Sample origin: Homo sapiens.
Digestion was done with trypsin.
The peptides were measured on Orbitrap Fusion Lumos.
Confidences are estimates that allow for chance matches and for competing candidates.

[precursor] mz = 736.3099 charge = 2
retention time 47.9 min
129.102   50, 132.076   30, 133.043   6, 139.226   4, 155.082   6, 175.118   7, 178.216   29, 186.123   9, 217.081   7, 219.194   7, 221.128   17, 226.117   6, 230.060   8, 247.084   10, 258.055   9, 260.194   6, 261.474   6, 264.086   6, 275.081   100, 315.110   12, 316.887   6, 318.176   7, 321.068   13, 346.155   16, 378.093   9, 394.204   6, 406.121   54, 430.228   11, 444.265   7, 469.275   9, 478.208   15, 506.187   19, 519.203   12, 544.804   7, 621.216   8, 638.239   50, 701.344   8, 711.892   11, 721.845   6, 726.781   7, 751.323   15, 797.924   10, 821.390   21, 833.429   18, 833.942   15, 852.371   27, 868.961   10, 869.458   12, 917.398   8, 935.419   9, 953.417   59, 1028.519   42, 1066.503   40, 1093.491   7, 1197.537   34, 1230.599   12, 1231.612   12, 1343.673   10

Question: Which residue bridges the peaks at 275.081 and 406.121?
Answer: Between the peaks lies a gap of 131.040, matching methionine (M), for which the residue mass is 131.040.

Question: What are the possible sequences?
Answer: NC(+57.02)MLTTIC(+57.02)C(+57.02)GKN
Confidence: 0.99

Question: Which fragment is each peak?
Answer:
y3+ +GKN: 318.176
y4+ +C(+57.02): 478.208
y5+ +C(+57.02): 638.239
y6+ +I: 751.323
y7+ +T: 852.371
y8+ +T: 953.417
y9+ +L: 1066.503
y10+ +M: 1197.537
b2+ +NC(+57.02): 275.081
b3+ +M: 406.121
b4+ +L: 519.203
y5-NH3+: 621.216
b2-NH3+: 258.055
a2+: 247.084
int. GK: 186.123
int. C(+57.02)C(+57.02): 321.068
int. C(+57.02)GK: 346.155
int. C(+57.02)C(+57.02)GK: 506.187
Imm-C(cam): 133.043

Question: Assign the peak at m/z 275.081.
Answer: The ion observed at m/z 275.081 is b2+. It represents the first 2 residues (NC), charge 1+.

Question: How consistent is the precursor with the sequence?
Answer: The computed m/z is 736.3117; the error is therefore -2.4 ppm.

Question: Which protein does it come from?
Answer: Rhodopsin (RHO, P08100), residues 315 to 326.

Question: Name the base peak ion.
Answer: The m/z 275.081 peak is b2+, meaning the first 2 residues (NC), charge 1+.